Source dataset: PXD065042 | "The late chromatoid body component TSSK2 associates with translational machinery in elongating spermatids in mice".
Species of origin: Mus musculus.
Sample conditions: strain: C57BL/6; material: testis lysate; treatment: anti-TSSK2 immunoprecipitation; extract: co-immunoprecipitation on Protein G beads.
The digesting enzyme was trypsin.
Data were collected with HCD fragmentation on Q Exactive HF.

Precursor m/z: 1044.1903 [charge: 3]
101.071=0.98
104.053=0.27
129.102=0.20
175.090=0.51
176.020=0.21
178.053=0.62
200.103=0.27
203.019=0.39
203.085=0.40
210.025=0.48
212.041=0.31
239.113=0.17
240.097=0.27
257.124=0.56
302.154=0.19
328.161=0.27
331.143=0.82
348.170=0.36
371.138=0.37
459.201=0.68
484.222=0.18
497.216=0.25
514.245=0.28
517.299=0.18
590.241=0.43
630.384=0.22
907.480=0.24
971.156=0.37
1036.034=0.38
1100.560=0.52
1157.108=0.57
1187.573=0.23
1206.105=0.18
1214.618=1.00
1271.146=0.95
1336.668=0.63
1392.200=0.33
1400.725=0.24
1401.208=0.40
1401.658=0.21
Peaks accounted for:
- Imm-Q, 101.07
- Imm-M, 104.05
- y1-H2O, 129.10
- a2, 175.09
- int AQ, 200.10
- b2, 203.09
- int QQ, 257.12
- int AQQ, 328.16
- b3, 331.14
- b4, 459.20
- y4, 517.30
- b5, 590.24
- y5, 630.38
- y15^2, 907.48
- y17^2, 1036.03
- y18^2, 1100.56
- y19^2, 1157.11
- y20-NH3^2, 1206.11
- y20^2, 1214.62
- y21^2, 1271.15
- y22^2, 1336.67
- y23-NH3^2, 1392.20
- y23^2, 1400.73
Best match: MAQQMLDLEEQLEEEEAARQKLQLEK
Estimated confidence: fairly high, 90%
Chemical formula: C131H220N36O48S2; Precursor mass error: +5.4 ppm; Share of listed intensity explained: 67%; Backbone bonds with an ion: 11 of 25; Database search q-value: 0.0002; Source protein: Myosin-11 (Myh11, O08638); Position in protein: 948-973; Neutral mass: 3129.549 Da